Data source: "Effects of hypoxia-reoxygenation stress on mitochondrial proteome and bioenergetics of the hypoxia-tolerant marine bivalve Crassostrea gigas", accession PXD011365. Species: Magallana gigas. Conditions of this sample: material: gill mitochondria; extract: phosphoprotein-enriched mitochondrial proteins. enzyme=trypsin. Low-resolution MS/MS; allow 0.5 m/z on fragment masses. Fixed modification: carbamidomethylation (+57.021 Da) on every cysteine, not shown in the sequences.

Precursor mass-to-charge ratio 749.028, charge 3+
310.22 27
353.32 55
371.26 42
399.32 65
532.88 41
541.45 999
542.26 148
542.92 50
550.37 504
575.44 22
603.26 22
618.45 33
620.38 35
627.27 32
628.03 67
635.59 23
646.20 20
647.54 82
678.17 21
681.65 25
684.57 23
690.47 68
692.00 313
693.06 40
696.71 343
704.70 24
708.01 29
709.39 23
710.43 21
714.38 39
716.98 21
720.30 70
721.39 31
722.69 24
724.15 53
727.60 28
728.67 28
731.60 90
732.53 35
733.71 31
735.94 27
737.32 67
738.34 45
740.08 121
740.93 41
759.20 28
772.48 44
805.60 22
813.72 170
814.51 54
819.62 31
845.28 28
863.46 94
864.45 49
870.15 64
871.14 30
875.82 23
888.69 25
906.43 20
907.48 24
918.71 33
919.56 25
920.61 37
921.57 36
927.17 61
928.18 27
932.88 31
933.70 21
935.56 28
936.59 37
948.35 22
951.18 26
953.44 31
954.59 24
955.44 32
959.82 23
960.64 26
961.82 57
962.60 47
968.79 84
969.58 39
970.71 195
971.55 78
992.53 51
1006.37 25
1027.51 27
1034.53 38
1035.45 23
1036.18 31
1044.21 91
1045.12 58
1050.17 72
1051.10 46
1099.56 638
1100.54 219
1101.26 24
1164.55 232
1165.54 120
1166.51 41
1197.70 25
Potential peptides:
  SAFSNLKDEGDSRETLNAYK	0.99
Modified residues: none; Elemental formula: C95H149N27O36; Monoisotopic mass: 2244.0659 Da; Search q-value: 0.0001; Protein: Small ribosomal subunit protein mS35 mitochondrial conserved domain-containing protein (A0A8W8JKB5); Neutral mass: 2244.062 Da
Explained peaks:
310.22  y2
541.45  y9^2+
620.38  b6
647.54  y17^3+
692.00  y12^2+
696.71  y18^3+
709.39  y6
813.72  y14^2+
863.46  b8
864.45  b8 13C
968.79  b18^2+
970.71  y17^2+
992.53  b9
1044.21  y18^2+
1164.55  b11
1165.54  b11 13C